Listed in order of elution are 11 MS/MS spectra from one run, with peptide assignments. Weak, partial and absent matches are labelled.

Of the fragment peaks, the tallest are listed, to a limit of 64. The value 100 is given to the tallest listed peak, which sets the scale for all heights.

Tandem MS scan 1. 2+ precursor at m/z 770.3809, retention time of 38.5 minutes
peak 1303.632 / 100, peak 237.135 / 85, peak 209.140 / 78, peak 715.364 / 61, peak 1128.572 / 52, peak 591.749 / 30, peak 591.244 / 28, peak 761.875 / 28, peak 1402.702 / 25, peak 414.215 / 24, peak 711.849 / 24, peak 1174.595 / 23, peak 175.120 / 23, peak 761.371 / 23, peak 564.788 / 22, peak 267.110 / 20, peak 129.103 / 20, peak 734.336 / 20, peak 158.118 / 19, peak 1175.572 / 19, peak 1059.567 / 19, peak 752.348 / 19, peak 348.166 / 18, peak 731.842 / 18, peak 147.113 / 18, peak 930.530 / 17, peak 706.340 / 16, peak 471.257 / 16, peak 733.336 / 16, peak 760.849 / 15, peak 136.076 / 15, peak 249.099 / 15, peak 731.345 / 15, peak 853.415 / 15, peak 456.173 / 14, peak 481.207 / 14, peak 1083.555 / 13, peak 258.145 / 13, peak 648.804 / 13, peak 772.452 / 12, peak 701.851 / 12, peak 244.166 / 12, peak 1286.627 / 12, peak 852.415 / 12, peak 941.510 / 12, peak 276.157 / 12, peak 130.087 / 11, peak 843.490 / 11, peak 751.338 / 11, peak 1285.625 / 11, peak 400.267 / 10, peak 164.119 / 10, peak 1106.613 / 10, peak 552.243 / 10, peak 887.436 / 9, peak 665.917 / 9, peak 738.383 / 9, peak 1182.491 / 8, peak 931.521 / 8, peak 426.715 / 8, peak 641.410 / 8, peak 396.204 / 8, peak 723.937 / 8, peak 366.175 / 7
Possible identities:
1) HVEDESAMLQRPK (99%)
Modified residues: none | Calculated monoisotopic mass: 1538.7511 Da | Taxon: Homo sapiens | Order not fixed by the main ion series: E5-S6, L9-Q10
Ions assigned:
mz,ion
147.113,y1
244.166,y2
400.267,y3
641.410,y5
772.452,y6
843.490,y7
1059.567,y9
1174.595,y10
1303.632,y11
1402.702,y12
701.851,y12++
237.135,b2
366.175,b3
481.207,b4
648.804,b11++
129.103,y1-H2O
130.087,y1-NH3
1285.625,y11-H2O
348.166,b3-H2O
209.140,a2
761.875,prec-NH3++
1286.627,y11-H2O 13C

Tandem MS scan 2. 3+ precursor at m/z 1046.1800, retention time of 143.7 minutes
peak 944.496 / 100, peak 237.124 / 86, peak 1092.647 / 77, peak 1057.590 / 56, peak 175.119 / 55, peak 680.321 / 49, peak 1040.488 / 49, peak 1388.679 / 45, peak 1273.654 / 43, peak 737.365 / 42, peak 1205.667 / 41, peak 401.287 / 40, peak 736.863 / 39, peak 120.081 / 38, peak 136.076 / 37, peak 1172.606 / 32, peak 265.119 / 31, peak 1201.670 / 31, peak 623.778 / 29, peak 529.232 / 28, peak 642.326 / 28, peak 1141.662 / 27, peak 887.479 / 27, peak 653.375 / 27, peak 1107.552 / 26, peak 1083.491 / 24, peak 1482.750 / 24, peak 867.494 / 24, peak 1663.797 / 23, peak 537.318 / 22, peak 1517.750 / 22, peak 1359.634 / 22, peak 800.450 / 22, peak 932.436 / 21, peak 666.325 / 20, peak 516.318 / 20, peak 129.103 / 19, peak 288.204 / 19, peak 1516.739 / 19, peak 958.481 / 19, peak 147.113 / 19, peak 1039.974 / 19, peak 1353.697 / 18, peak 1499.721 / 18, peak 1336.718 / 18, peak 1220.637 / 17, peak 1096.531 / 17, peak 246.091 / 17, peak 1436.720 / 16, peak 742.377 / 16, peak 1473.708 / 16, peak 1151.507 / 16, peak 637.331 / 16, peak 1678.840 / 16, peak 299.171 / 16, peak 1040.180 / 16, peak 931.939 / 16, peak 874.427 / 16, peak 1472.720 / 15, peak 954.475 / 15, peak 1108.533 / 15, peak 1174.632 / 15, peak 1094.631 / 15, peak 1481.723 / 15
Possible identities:
1) TYTETVNHHYLLFQDTDLGSFHDLLR at M+1 (90%)
Modified residues: none | Calculated monoisotopic mass: 3134.5098 Da | Taxon: Homo sapiens | Order not fixed by the main ion series: T3-H9
Ions assigned:
mz,ion
175.119,y1
288.204,y2
401.287,y3
516.318,y4
653.375,y5
800.450,y6
887.479,y7
944.496,y8
1057.590,y9
1172.606,y10
1273.654,y11
637.331,y11++
1388.679,y12
1516.739,y13
1663.797,y14
1517.750,y25++
265.119,b2
1083.491,b9
623.778,b10++
1359.634,b11
680.321,b11++
1472.720,b12
736.863,b12++
874.427,b14++
931.939,b15++
1039.974,b17++
1499.721,y13-NH3
237.124,a2
120.081,imm F
136.076,imm Y
737.365,b12++ 13C
932.436,b15++ 13C

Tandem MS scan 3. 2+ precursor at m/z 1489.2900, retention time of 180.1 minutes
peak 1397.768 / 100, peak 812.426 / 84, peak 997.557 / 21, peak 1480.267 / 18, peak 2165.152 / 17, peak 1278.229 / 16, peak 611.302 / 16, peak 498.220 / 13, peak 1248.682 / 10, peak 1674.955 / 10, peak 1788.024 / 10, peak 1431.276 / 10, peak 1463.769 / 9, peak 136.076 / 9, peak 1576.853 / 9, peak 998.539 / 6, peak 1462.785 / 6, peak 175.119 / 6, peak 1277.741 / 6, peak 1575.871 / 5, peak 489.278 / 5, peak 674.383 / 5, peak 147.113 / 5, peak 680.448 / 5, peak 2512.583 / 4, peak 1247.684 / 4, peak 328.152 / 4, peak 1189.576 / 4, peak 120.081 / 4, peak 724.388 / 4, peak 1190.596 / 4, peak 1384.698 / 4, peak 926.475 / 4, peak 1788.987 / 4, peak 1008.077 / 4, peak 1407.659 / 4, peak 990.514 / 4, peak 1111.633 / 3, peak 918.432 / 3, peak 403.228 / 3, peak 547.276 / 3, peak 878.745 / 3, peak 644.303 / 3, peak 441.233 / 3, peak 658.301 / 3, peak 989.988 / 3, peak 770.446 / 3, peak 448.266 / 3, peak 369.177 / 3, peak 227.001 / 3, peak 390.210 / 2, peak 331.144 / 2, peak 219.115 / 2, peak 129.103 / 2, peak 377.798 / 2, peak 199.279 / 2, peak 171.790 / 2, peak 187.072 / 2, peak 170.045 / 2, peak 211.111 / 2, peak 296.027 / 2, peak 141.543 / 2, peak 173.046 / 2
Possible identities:
1) DSGYPETLVNLIVLSQHLGKPPEVTNR at M+1 (90%)
Modified residues: none | Calculated monoisotopic mass: 2975.5716 Da | Taxon: Homo sapiens | Order not fixed by the main ion series: S2-Y4, P5-V9, N10-L11, S15-Q16, H17-L18, G19-K20, P21-E23, T25-N26
Ions assigned:
mz,ion
175.119,y1
390.210,y3
489.278,y4
812.426,y7
997.557,y9
1247.684,y11
1462.785,y13
1575.871,y14
1674.955,y15
1788.024,y16
1008.077,y18++
1277.741,y23++
1431.276,y26++
1189.576,b11
990.514,b18++
2165.152,b20
1384.698,b13-NH3
1480.267,prec-NH3++
328.152,internal-PET
441.233,internal-PETL
136.076,imm Y
1248.682,y11 13C

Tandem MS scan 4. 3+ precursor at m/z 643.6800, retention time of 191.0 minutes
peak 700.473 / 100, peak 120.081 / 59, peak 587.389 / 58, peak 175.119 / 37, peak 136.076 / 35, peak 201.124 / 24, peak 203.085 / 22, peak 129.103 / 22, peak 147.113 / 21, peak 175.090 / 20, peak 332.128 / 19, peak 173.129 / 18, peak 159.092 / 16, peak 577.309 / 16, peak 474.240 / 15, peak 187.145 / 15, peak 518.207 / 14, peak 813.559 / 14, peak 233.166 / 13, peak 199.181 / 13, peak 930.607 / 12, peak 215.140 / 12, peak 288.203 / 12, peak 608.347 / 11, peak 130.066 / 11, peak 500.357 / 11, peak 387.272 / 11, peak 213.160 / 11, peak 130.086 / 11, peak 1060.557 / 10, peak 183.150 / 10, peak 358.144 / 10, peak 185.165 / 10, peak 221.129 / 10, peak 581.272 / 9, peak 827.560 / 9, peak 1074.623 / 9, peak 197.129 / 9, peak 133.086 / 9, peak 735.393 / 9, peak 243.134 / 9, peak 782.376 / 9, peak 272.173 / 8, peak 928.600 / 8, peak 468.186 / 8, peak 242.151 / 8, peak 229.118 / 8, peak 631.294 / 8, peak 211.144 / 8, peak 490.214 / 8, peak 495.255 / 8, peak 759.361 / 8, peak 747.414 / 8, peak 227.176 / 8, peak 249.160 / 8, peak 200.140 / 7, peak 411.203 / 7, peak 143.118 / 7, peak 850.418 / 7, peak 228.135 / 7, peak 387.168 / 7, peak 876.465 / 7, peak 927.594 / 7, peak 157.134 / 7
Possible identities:
1) MAEWIQQN[+0.9840]NILSIVLR (35%)
2) MAEWIQQ[+0.9840]NNILSIVLR (30%)
3) MAEWIQQNN[+0.9840]ILSIVLR (15%)
4) MAEWIQ[+0.9840]QNNILSIVLR (10%)
The site of the modification is ambiguous.
Taxon: Homo sapiens
Ions assigned (first sequence):
mz,ion
175.119,y1
288.203,y2
387.272,y3
500.357,y4
587.389,y5
700.473,y6
813.559,y7
927.594,y8
203.085,b2
332.128,b3
518.207,b4
631.294,b5
175.090,a2
490.214,a4
387.168,internal-AEW
159.092,imm W
928.600,y8 13C

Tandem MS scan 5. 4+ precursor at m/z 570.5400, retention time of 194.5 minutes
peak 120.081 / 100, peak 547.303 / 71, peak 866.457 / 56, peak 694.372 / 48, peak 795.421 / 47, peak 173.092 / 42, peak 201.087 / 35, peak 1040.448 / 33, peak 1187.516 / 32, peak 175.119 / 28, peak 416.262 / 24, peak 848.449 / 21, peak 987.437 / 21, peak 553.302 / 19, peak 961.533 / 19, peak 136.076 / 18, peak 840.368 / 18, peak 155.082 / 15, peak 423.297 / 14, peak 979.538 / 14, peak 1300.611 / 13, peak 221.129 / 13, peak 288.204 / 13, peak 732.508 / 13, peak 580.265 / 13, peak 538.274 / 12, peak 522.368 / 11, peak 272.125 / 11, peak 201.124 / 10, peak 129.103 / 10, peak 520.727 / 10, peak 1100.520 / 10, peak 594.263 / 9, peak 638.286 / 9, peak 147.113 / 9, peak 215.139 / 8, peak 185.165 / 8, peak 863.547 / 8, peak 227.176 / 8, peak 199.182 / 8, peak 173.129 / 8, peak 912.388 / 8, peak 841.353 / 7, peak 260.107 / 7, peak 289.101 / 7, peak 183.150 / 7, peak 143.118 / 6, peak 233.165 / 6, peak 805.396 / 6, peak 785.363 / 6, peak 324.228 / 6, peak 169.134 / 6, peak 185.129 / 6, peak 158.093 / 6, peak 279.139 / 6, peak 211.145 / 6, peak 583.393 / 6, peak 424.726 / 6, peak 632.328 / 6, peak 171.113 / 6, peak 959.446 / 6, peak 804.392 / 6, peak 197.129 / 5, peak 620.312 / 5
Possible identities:
1) AEAMSGHIDQFLIATFMQLR (99%)
Modified residues: none | Calculated monoisotopic mass: 2278.1238 Da | Taxon: Homo sapiens | Order not fixed by the main ion series: A1-E2, M4-D9
Ions assigned:
mz,ion
175.119,y1
288.204,y2
416.262,y3
547.303,y4
694.372,y5
795.421,y6
866.457,y7
979.538,y8
201.087,b2
272.125,b3
912.388,b9
1040.448,b10
520.727,b10++
1187.516,b11
594.263,b11++
1300.611,b12
158.093,y1-NH3
848.449,y7-H2O
424.726,y7-H2O++
961.533,y8-H2O
173.092,a2
185.129,internal-IA
199.182,internal-LI-CO
227.176,internal-LI
260.107,internal-MQ
120.081,imm F

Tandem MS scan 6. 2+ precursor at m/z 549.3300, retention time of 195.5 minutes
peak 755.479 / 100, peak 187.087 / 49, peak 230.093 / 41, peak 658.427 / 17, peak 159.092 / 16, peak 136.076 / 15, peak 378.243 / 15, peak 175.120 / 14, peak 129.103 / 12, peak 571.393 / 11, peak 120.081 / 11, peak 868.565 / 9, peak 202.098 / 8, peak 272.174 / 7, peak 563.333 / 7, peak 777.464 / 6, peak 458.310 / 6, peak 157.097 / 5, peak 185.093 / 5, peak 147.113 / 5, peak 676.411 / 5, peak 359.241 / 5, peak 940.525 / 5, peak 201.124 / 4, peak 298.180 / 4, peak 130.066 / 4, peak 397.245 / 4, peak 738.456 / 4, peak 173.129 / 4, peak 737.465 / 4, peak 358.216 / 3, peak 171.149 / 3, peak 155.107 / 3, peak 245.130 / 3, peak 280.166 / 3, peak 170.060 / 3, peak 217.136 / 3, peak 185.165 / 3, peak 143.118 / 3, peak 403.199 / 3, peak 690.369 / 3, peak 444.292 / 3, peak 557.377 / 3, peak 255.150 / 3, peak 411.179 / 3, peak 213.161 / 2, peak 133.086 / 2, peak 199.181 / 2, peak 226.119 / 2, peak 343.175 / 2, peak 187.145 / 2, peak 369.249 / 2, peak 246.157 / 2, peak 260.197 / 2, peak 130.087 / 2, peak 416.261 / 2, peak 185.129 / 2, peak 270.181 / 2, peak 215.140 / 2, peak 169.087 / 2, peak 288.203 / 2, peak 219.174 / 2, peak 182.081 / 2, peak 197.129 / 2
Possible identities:
1) [+43.0058]-WLPSLVLAR (90%)
Modified residues: carbamylation on the N-terminus | Calculated monoisotopic mass: 1096.6393 Da | Taxon: Homo sapiens | Order not fixed by the main ion series: none
Ions assigned:
mz,ion
175.120,y1
246.157,y2
359.241,y3
458.310,y4
571.393,y5
658.427,y6
755.479,y7
378.243,y7++
868.565,y8
230.093,b1
343.175,b2
737.465,y7-H2O
738.456,y7-NH3
202.098,a1
157.097,internal-PS-CO
173.129,internal-SL-CO
185.093,internal-PS
185.129,internal-LA
185.165,internal-LV-CO
201.124,internal-SL
213.161,internal-LV
397.245,internal-PSLV
159.092,imm W

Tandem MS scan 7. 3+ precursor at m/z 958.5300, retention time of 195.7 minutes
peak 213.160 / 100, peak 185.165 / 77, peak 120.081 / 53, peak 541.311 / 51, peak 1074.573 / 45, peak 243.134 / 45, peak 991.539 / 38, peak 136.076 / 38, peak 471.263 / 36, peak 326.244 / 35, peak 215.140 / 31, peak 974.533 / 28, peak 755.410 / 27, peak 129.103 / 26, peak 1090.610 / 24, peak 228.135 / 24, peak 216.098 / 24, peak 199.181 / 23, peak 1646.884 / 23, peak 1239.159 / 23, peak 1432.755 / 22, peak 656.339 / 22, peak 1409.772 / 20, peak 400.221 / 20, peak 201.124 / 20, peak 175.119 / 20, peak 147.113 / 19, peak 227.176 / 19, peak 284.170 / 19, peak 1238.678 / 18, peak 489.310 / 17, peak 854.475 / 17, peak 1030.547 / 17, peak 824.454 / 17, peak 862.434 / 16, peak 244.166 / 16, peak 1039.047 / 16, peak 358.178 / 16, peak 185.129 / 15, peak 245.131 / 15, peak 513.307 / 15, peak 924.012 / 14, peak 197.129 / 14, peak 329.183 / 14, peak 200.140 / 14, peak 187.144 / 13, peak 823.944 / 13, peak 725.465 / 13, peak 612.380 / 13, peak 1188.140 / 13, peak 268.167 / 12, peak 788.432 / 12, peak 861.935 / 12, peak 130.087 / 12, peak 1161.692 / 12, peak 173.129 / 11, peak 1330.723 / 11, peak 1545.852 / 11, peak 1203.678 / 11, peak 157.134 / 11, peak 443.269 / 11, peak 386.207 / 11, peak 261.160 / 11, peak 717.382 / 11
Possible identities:
1) IVLATNIAETSITINDIVHVVDSGLHK at M+1 (90%)
Modified residues: none | Calculated monoisotopic mass: 2871.5706 Da | Taxon: Homo sapiens | Order not fixed by the main ion series: I1-V2, A4-T5, S11-I12, N15-D16, S23-G24
Ions assigned:
mz,ion
147.113,y1
284.170,y2
541.311,y5
656.339,y6
755.410,y7
854.475,y8
991.539,y9
1090.610,y10
1203.678,y11
1432.755,y13
1545.852,y14
1646.884,y15
823.944,y15++
924.012,y17++
974.533,y18++
1039.047,y19++
1074.573,y20++
1188.140,y22++
1330.723,y25++
213.160,b2
326.244,b3
612.380,b6
725.465,b7
1238.678,b24++
129.103,y1-H2O
130.087,y1-NH3
1030.547,y19-NH3++
185.165,a2
157.134,internal-LA-CO
173.129,internal-SI-CO
185.129,internal-LA
187.144,internal-IT-CO
197.129,internal-IT-H2O
200.140,internal-NI-CO
201.124,internal-SI
215.140,internal-IT
216.098,internal-TN
228.135,internal-NI
329.183,internal-TNI
400.221,internal-LATN

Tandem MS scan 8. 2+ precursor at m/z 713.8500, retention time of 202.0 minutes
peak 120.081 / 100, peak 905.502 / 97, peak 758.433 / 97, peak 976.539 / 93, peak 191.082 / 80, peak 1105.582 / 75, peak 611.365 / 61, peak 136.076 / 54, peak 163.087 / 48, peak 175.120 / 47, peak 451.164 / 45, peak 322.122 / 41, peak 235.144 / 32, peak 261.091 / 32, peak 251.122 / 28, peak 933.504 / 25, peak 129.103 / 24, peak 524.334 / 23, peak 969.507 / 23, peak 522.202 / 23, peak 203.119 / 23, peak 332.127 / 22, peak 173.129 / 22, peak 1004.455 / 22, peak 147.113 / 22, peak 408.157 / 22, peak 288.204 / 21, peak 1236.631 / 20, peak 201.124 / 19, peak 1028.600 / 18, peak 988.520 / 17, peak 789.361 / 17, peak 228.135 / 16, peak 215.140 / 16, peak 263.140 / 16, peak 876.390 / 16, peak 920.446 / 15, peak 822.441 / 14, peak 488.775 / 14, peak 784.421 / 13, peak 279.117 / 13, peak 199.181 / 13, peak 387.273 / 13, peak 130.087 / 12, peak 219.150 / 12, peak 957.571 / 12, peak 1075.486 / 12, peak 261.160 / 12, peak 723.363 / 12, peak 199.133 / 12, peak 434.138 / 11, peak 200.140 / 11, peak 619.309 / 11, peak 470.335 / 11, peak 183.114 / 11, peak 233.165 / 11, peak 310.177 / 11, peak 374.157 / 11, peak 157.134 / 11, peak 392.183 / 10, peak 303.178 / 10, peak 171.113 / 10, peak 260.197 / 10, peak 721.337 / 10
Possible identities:
1) [+43.0058]-FMEAFFSHVLR (99%)
Modified residues: carbamylation on the N-terminus | Calculated monoisotopic mass: 1425.6863 Da | Taxon: Homo sapiens | Order not fixed by the main ion series: none
Ions assigned:
mz,ion
175.120,y1
288.204,y2
387.273,y3
524.334,y4
611.365,y5
758.433,y6
905.502,y7
976.539,y8
488.775,y8++
1105.582,y9
1236.631,y10
191.082,b1
322.122,b2
451.164,b3
522.202,b4
163.087,a1
261.091,internal-ME
332.127,internal-MEA
120.081,imm F

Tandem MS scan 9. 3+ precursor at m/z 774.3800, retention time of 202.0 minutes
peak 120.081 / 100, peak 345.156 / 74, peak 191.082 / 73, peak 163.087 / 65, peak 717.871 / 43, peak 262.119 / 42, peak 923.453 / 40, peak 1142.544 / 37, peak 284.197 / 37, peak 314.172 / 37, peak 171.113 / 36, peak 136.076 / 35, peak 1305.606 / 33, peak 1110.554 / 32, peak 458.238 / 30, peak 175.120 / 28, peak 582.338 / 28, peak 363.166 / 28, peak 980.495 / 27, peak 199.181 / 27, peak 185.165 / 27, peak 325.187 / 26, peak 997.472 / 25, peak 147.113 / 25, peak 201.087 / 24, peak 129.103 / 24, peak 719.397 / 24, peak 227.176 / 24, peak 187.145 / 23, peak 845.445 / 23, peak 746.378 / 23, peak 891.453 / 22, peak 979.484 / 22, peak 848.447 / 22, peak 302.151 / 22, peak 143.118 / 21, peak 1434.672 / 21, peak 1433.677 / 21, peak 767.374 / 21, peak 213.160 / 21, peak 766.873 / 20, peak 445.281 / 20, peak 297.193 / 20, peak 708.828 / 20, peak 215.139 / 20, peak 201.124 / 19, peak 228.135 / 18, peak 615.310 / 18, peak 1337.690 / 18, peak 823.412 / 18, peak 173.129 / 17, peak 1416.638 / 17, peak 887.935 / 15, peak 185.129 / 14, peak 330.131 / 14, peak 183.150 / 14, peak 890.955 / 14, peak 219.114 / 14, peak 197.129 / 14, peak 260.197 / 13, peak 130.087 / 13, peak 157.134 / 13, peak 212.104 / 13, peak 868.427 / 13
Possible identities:
1) [+43.0058]-FATLAELVQYYMEHHGQLK (90%)
Modified residues: carbamylation on the N-terminus | Calculated monoisotopic mass: 2320.1310 Da | Taxon: Homo sapiens | Order not fixed by the main ion series: G16-Q17
Ions assigned:
mz,ion
147.113,y1
260.197,y2
445.281,y4
582.338,y5
719.397,y6
848.447,y7
979.484,y8
1142.544,y9
1305.606,y10
1433.677,y11
766.873,y12++
823.412,y13++
887.935,y14++
923.453,y15++
191.082,b1
262.119,b2
363.166,b3
129.103,y1-H2O
130.087,y1-NH3
1416.638,y11-NH3
708.828,y11-NH3++
345.156,b3-H2O
458.238,b4-H2O
163.087,a1
157.134,internal-LA-CO
185.129,internal-LA
185.165,internal-LV-CO
187.145,internal-TL-CO
197.129,internal-TL-H2O
201.087,internal-AE
213.160,internal-LV
215.139,internal-TL
228.135,internal-VQ
314.172,internal-LAE
120.081,imm F
136.076,imm Y
767.374,y12++ 13C
980.495,y8 13C
1434.672,y11 13C

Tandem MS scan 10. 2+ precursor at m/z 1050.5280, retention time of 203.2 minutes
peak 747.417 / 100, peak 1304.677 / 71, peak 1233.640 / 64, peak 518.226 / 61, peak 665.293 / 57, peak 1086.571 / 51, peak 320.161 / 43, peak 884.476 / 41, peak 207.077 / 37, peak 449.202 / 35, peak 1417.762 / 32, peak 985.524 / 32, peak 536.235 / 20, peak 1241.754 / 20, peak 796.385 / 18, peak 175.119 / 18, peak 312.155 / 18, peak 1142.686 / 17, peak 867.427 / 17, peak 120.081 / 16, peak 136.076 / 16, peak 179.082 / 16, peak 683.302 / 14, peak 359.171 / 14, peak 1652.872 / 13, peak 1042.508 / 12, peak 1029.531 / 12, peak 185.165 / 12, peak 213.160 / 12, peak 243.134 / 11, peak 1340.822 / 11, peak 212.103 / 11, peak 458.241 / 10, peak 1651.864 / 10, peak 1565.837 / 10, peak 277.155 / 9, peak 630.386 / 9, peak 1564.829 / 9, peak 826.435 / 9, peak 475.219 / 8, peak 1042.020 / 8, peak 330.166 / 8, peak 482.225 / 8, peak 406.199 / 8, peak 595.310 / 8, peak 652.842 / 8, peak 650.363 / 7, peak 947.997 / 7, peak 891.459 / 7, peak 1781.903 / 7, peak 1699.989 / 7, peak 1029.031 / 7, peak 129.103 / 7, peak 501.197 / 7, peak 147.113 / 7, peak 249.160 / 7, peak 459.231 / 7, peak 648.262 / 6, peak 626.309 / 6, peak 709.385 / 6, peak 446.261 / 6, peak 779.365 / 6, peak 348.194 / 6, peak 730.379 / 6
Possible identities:
1) [+43.0058]-YLESFLAFTTHPSQFLR (99%)
Modified residues: carbamylation on the N-terminus | Calculated monoisotopic mass: 2099.0476 Da | Taxon: Homo sapiens | Order not fixed by the main ion series: S13-L16
Ions assigned:
mz,ion
175.119,y1
650.363,y5
747.417,y6
884.476,y7
985.524,y8
1086.571,y9
1233.640,y10
1304.677,y11
652.842,y11++
1417.762,y12
709.385,y12++
1564.829,y13
1651.864,y14
826.435,y14++
207.077,b1
320.161,b2
449.202,b3
536.235,b4
683.302,b5
796.385,b6
867.427,b7
518.226,b4-H2O
665.293,b5-H2O
179.082,a1
1042.020,prec-NH3++
243.134,internal-LE
312.155,internal-LES-H2O
330.166,internal-LES
348.194,internal-SFL
120.081,imm F
136.076,imm Y
1565.837,y13 13C
1652.872,y14 13C

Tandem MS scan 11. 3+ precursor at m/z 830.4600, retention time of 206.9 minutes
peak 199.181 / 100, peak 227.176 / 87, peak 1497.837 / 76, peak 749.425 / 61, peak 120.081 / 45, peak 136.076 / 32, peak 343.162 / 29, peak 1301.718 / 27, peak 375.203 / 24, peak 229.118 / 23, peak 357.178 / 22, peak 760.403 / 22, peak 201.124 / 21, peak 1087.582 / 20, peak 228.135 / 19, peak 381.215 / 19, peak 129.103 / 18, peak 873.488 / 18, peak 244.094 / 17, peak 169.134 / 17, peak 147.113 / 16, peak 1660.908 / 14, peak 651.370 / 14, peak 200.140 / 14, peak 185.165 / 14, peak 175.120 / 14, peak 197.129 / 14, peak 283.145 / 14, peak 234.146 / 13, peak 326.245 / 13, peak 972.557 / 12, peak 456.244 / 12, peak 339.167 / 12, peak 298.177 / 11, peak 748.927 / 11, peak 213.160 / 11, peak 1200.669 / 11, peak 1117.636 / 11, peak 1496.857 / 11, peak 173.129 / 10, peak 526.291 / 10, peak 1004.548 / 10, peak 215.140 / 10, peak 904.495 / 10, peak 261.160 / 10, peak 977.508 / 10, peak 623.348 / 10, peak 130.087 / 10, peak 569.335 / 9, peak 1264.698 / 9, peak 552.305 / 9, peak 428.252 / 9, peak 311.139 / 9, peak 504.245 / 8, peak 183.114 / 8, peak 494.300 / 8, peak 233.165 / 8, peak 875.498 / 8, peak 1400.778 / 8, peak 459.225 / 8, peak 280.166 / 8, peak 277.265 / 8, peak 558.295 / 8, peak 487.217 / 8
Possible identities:
1) IIVENLFYPVTLDVLHQ[+0.9840]IFSK (99%)
Modified residues: deamidation on Q17 | Calculated monoisotopic mass: 2488.3617 Da | Taxon: Homo sapiens | Order not fixed by the main ion series: E4-N5
Ions assigned:
mz,ion
147.113,y1
234.146,y2
381.215,y3
494.300,y4
623.348,y5
760.403,y6
873.488,y7
972.557,y8
1087.582,y9
1200.669,y10
1301.718,y11
651.370,y11++
1400.778,y12
1497.837,y13
749.425,y13++
1660.908,y14
904.495,y15++
227.176,b2
326.245,b3
569.335,b5
129.103,y1-H2O
130.087,y1-NH3
552.305,b5-NH3
199.181,a2
169.134,internal-PV-CO
173.129,internal-VT-CO
183.114,internal-VT-H2O
185.165,internal-IV-CO
197.129,internal-PV
200.140,internal-NL-CO
201.124,internal-VT
213.160,internal-IV
215.140,internal-TL
228.135,internal-NL
229.118,internal-VE
233.165,internal-LF-CO
244.094,internal-EN
261.160,internal-LF
280.166,internal-PVT-H2O
283.145,internal-FY-CO
298.177,internal-PVT
311.139,internal-FY
339.167,internal-ENL-H2O
343.162,internal-VEN
357.178,internal-ENL
375.203,internal-NLF
504.245,internal-ENLF
526.291,internal-PVTLD
120.081,imm F
136.076,imm Y

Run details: Sample origin: Homo sapiens. Experimental condition: run type: fraction series; strain: HEK293; material: cells; dose: 250 µg peptide; fraction: 04. Peptides were produced with trypsin as the protease. Precursor fragmentation: HCD.